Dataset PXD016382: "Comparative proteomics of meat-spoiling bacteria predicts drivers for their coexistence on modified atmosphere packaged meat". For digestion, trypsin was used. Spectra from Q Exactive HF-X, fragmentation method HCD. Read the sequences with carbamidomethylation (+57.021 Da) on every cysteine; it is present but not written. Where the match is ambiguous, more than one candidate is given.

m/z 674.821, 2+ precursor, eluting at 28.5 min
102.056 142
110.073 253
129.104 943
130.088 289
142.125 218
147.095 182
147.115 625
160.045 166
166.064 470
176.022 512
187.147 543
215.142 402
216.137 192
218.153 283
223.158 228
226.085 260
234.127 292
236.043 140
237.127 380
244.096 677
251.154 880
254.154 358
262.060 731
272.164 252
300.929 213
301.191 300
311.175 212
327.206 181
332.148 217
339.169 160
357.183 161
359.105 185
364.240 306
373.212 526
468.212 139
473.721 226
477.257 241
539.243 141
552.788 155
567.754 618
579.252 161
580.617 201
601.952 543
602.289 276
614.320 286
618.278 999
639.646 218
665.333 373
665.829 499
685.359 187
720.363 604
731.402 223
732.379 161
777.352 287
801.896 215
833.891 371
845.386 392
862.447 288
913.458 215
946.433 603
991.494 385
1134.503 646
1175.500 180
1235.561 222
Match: ITGMTCAHCVAK
How sure: near certain, 99%
Formula: C54H93N17O17S3
Bonds covered: 10 of 11
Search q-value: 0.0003
Protein match: Copper chaperone CopZ (copZ, A0AAW9JUF5)
Residues: 7-18
Taxon: Carnobacterium maltaromaticum
Peak annotations:
102.056 142 unknown
110.073 253 Imm-H
129.104 943 y1-H2O
130.088 289 y1-NH3
142.125 218 unknown
147.095 182 unknown
147.115 625 y1
160.045 166 unknown
166.064 470 unknown
176.022 512 unknown
187.147 543 a2
215.142 402 b2
216.137 192 unknown
218.153 283 y2
223.158 228 unknown
226.085 260 unknown
234.127 292 unknown
236.043 140 unknown
237.127 380 unknown
244.096 677 unknown
251.154 880 unknown
254.154 358 b3-H2O
262.060 731 unknown
272.164 252 b3
300.929 213 unknown
301.191 300 unknown
311.175 212 unknown
327.206 181 unknown
332.148 217 unknown
339.169 160 unknown
357.183 161 unknown
359.105 185 unknown
364.240 306 unknown
373.212 526 unknown
468.212 139 internal-AHCV
473.721 226 y8 2+
477.257 241 y4
539.243 141 y9 2+
552.788 155 unknown
567.754 618 y10 2+
579.252 161 unknown
580.617 201 unknown
601.952 543 unknown
602.289 276 unknown
614.320 286 y5
618.278 999 y11 2+
639.646 218 unknown
665.333 373 unknown
665.829 499 unknown
685.359 187 y6
720.363 604 unknown
731.402 223 unknown
732.379 161 unknown
777.352 287 unknown
801.896 215 unknown
833.891 371 unknown
845.386 392 y7
862.447 288 unknown
913.458 215 unknown
946.433 603 y8
991.494 385 unknown
1134.503 646 y10
1175.500 180 unknown
1235.561 222 unknown